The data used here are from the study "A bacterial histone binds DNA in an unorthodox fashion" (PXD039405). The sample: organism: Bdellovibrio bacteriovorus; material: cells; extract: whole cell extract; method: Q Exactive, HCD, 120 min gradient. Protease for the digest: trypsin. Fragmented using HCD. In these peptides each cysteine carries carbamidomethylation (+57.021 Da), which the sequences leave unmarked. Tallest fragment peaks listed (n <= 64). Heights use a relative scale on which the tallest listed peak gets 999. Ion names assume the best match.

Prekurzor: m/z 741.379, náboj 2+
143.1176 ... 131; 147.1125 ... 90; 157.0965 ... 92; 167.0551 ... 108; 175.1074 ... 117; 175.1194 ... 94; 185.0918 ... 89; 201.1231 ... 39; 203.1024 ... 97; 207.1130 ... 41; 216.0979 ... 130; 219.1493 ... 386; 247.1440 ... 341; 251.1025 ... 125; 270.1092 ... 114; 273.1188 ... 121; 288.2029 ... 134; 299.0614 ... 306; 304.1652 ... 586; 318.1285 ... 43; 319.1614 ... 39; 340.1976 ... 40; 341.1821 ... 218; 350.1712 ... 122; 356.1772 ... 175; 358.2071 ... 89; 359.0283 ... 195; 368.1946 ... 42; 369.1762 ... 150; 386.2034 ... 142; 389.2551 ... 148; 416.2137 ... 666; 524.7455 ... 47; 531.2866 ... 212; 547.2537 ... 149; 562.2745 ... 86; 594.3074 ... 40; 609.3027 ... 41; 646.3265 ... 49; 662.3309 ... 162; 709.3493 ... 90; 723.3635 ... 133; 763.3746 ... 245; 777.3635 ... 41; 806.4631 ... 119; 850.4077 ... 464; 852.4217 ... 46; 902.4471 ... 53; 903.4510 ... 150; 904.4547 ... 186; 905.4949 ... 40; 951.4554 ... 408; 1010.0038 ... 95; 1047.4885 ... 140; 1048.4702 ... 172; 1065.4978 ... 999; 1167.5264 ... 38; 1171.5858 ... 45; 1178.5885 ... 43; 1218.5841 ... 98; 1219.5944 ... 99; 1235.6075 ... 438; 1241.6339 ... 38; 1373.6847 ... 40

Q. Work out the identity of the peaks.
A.
175.1194: y1
216.0979: internal NT
219.1493: a2
247.1440: b2
288.2029: y2
304.1652: b3
386.2034: internal GINT
416.2137: internal INTS
524.7455: y10-NH3 2+
531.2866: b5
609.3027: y12-H2O 2+
662.3309: y6
763.3746: y7
850.4077: y8
951.4554: b9
1047.4885: b11-H2O
1048.4702: b11-NH3
1065.4978: b11
1178.5885: y11
1218.5841: y12-NH3
1219.5944: y12-NH3 isotope
1235.6075: y12

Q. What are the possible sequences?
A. VFGINTSTMGGELR (prob. 0.90)

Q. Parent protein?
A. Transporter (B9G79_04070, A0A1Z3N5N6, Bdellovibrio bacteriovorus), residues 732 to 745.